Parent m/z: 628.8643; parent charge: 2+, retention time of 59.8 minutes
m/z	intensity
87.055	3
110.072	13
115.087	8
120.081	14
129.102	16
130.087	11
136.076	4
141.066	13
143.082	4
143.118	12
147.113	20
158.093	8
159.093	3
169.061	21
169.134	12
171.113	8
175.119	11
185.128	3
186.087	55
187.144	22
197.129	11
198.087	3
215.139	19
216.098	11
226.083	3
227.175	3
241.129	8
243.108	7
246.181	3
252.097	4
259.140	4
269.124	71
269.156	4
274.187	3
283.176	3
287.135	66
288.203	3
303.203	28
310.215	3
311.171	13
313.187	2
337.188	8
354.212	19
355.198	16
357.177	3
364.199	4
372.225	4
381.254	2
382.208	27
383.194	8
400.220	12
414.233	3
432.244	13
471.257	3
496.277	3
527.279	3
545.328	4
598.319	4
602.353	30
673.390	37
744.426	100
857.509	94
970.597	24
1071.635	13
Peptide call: ANTLIAAGLEGVK
Match probability: 99%
Theoretical neutral mass: 1255.7136 Da; Bond coverage: 11 of 12; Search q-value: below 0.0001; Precursor neutral mass: 1255.714 Da; Order not shown by the fragments: A1-N2
Ions assigned: immonium N at 87.055 | int. AA-CO at 115.087 | y1-H2O at 129.102 | y1-NH3 at 130.087 | int. AA at 143.082 | int. GL-CO at 143.118 | y1 at 147.113 | a2 at 158.093 | b2-NH3 at 169.061 | int. GL at 171.113 | int. IA at 185.128 | b2 at 186.087 | int. TL-CO at 187.144 | int. TL-H2O at 197.129 | int. NT-H2O at 198.087 | int. TL at 215.139 | int. NT at 216.098 | int. LI at 227.175 | y2 at 246.181 | a3 at 259.140 | b3-H2O at 269.124 | b3 at 287.135 | y3 at 303.203 | int. IAAG at 313.187 | int. GLEG at 357.177 | y8-NH3^2 at 364.199 | a4 at 372.225 | b4-H2O at 382.208 | b4-NH3 at 383.194 | b4 at 400.220 | y4-H2O at 414.233 | y4 at 432.244 | b5-NH3 at 496.277 | y5 at 545.328 | y6 at 602.353 | y7 at 673.390 | y8 at 744.426 | y9 at 857.509 | y10 at 970.597 | y11 at 1071.635

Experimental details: Sample source (organism): Microbacterium sp. Sample conditions: strain: HG3. Proteins were cut into peptides with trypsin. Data were collected on Q Exactive HF.